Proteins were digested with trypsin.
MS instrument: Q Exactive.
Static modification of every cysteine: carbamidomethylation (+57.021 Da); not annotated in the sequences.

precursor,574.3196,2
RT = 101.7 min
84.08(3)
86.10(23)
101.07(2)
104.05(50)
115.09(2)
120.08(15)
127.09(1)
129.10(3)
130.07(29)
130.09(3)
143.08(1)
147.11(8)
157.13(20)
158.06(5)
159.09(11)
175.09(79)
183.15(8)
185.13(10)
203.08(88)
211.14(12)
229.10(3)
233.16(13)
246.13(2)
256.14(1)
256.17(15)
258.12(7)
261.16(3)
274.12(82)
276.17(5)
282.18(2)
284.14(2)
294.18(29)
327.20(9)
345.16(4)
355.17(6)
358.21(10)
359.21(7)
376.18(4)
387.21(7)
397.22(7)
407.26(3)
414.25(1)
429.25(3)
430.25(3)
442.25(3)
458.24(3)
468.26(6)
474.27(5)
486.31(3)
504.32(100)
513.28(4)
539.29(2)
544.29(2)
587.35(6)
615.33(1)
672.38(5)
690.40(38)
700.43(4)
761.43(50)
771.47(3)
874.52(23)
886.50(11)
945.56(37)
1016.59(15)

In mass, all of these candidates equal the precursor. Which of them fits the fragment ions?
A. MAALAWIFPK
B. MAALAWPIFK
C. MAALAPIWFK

B. Matched b and y ion counts: 11 for A, 13 for B and 11 for C.

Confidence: confident
Annotation: 147.11 [y1]; 294.18 [y2]; 407.26 [y3]; 504.32 [y4]; 690.40 [y5]; 761.43 [y6]; 874.52 [y7]; 945.56 [y8]; 1016.59 [y9]; 203.08 [b2]; 274.12 [b3]; 387.21 [b4]; 458.24 [b5]; 129.10 [y1-18]; 130.09 [y1-17]; 276.17 [y2-18]; 486.31 [y4-18]; 429.25 [y7-17(2+)]; 175.09 [a2]; 246.13 [a3]; 359.21 [a4]; 430.25 [a5]; 115.09 [internal AA-28]; 143.08 [internal AA]; 157.13 [internal AL-28]; 183.15 [internal PI-28]; 185.13 [internal AL]; 211.14 [internal PI]; 233.16 [internal IF-28]; 256.14 [internal WP-28]; 256.17 [internal AAL]; 258.12 [internal AW]; 261.16 [internal IF]; 284.14 [internal WP]; 327.20 [internal AALA]; 355.17 [internal AWP]; 358.21 [internal PIF]; 397.22 [internal WPI]; 442.25 [internal ALAW]; 468.26 [internal LAWP]; 544.29 [internal WPIF]; 84.08 [imm. K-17]; 86.10 [imm. L/I]; 104.05 [imm. M]; 120.08 [imm. F]; 159.09 [imm. W]